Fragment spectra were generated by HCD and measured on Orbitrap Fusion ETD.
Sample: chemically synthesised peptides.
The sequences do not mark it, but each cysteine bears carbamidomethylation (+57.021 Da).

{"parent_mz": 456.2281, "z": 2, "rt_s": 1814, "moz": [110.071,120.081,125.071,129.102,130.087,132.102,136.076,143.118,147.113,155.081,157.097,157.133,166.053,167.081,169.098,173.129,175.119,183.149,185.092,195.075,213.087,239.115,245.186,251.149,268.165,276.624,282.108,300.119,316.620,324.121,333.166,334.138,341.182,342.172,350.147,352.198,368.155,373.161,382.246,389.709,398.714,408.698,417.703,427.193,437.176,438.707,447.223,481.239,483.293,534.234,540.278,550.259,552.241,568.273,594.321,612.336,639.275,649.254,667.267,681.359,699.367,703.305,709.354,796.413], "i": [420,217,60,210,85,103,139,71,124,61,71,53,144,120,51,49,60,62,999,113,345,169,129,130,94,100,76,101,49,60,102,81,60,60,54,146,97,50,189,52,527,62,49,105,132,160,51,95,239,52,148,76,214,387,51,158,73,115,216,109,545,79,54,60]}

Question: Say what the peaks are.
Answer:
| m/z | ion |
|---|---|
| 132.102 | y1 +L |
| 245.186 | y2 +I |
| 382.246 | y3 +H |
| 483.293 | y4 +T |
| 612.336 | y5 +E |
| 699.367 | y6 +S |
| 796.413 | y7 +P |
| 398.714 | y7++ |
| 213.087 | b2 +DP |
| 300.119 | b3 +S |
| 667.267 | b6 +ETH |
| 334.138 | b6++ |
| 594.321 | y5-H2O |
| 681.359 | y6-H2O |
| 341.182 | y6-H2O++ |
| 389.709 | y7-H2O++ |
| 195.075 | b2-H2O |
| 282.108 | b3-H2O |
| 649.254 | b6-H2O |
| 185.092 | a2 |
| 639.275 | a6 |
| 447.223 | precursor-H2O++ |
| 239.115 | internal-TH |
| 251.149 | internal-HI |
| 350.147 | internal-ETH-H2O |
| 352.198 | internal-THI |
| 368.155 | internal-ETH |
| 481.239 | internal-ETHI |
| 552.241 | internal-PSETH |
| 110.071 | H immonium |

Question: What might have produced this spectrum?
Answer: DPSETHIL
Confidence: confident

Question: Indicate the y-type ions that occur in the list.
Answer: y1, y2, y3, y4, y5, y6 and y7.